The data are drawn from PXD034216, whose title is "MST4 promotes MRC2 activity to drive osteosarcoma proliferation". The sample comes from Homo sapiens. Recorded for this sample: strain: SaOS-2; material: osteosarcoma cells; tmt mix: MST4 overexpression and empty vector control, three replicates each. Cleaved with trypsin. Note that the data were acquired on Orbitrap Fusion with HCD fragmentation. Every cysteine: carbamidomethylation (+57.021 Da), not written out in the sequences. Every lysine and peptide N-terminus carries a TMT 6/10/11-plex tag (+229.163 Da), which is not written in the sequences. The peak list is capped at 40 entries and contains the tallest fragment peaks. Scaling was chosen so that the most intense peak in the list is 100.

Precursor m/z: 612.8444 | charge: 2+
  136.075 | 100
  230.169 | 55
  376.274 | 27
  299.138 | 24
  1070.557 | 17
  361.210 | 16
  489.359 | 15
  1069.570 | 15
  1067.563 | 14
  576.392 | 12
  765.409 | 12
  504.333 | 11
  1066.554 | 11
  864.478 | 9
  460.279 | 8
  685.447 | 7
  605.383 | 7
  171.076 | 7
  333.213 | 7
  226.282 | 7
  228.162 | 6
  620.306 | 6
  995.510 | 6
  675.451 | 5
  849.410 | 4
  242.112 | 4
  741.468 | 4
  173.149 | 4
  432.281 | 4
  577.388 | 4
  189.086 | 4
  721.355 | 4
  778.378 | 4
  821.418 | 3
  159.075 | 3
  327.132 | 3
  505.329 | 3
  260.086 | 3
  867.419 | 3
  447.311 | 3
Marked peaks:
230.17 → cleaved tag
376.27 → y1
361.21 → b1
765.41 → y5
504.33 → y3
864.48 → y6
460.28 → b2
605.38 → y4
333.21 → a1
620.31 → b3
849.41 → b6
432.28 → a2
721.36 → b4
778.38 → b5
821.42 → a6
447.31 → y2
What it could be:
  MVCTGAK (confidence 0.99)
Theoretical neutral mass: 1223.6772 Da; Precursor error: -2.4 ppm; Backbone bonds with an ion: 6 of 6; Neutral mass: 1223.674 Da; Residues the ladder does not order: none